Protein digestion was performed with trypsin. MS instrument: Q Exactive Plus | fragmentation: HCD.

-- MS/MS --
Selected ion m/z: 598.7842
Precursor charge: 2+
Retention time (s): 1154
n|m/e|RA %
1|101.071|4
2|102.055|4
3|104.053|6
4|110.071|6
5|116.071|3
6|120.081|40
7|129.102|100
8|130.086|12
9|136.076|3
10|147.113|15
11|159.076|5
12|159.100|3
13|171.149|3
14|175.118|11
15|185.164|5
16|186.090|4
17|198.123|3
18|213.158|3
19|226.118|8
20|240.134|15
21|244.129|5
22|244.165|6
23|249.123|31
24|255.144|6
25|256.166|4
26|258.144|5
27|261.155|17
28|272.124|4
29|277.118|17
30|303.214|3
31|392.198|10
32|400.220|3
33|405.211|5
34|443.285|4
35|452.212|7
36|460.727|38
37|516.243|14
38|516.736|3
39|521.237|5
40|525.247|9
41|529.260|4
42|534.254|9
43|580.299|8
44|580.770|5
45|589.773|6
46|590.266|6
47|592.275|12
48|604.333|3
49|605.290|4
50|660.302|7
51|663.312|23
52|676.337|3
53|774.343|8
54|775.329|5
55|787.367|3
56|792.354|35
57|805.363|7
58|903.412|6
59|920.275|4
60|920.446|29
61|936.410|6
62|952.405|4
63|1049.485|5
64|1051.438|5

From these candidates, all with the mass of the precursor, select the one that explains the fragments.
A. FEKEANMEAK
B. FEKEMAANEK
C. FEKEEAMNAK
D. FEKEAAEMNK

Option D: FEKEAAEMNK. b and y ions that find a matching peak: 12 for A, 10 for B, 10 for C and 17 for D.

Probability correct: 99%
Interpreted peaks:
147.113: y1
261.155: y2
392.198: y3
521.237: y4
592.275: y5
663.312: y6
792.354: y7
920.446: y8
460.727: y8^2+
1049.485: y9
525.247: y9^2+
277.118: b2
405.211: b3
534.254: b4
605.290: b5
805.363: b7
936.410: b8
129.102: y1-18
130.086: y1-17
244.129: y2-17
774.343: y7-18
775.329: y7-17
903.412: y8-17
452.212: y8-17^2+
516.243: b4-18
787.367: b7-18
249.123: a2
589.773: parent-18^2+
590.266: parent-17^2+
240.134: internal EK-18
258.144: internal EK
272.124: internal EAA
400.220: internal KEAA
102.055: imm(E)
104.053: imm(M)
120.081: imm(F)